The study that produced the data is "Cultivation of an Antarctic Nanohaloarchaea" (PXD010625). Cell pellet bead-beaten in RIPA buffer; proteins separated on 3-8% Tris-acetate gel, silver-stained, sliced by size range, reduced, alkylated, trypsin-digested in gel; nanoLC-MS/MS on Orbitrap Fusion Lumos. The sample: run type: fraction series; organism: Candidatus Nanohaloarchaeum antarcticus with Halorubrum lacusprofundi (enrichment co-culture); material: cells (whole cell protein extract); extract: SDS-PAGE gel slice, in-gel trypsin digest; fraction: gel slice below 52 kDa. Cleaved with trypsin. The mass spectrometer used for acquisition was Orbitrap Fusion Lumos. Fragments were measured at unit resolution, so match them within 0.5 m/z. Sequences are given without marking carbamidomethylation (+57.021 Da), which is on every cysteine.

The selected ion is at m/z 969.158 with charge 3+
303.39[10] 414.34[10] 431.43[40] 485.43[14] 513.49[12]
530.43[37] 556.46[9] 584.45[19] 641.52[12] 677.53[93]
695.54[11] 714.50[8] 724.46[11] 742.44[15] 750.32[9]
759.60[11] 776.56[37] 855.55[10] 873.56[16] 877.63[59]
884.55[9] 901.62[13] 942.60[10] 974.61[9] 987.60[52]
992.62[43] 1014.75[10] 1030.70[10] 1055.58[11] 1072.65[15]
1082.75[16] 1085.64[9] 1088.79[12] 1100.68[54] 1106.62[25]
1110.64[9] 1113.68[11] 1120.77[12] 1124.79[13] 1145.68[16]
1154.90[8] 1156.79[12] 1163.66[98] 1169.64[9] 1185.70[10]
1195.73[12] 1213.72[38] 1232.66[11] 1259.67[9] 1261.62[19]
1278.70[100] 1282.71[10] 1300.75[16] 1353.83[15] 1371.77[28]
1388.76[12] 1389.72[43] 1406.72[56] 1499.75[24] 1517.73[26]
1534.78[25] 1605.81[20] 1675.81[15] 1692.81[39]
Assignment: AKGLDVGTMNILSAQQDGNDTVFVQQR
Match confidence: very high, 99%
PTMs: none; Elemental formula: C122H201N37O43S; Monoisotopic mass: 2904.4400 Da; Share of listed intensity explained: 82%; Neutral mass: 2904.452 Da
Fragment matches:
y2 303.39
y3-NH3 414.34
y3 431.43
b5 485.43
y4 530.43
a6 556.46
b6 584.45
b7 641.52
y5 677.53
a8 714.50
b8-H2O 724.46
b8 742.44
y6 776.56
b9-H2O 855.55
b9 873.56
y7 877.63
y8-H2O 974.61
b10 987.60
y8 992.62
a11 1072.65
y19++ or b11-H2O 1082.75
b11 1100.68
y9 1106.62
y10-H2O 1145.68
y10 1163.66
b12-H2O 1195.73
b12 1213.72
y23-H2O++ 1259.67
y11-NH3 1261.62
y11 1278.70
b13 1300.75
y25++ or b14-H2O 1353.83
b14 1371.77
y12-H2O 1388.76
y12-NH3 1389.72
y12 1406.72
b15 1499.75
y13 1534.78
y14 1605.81
y15-NH3 1675.81
y15 1692.81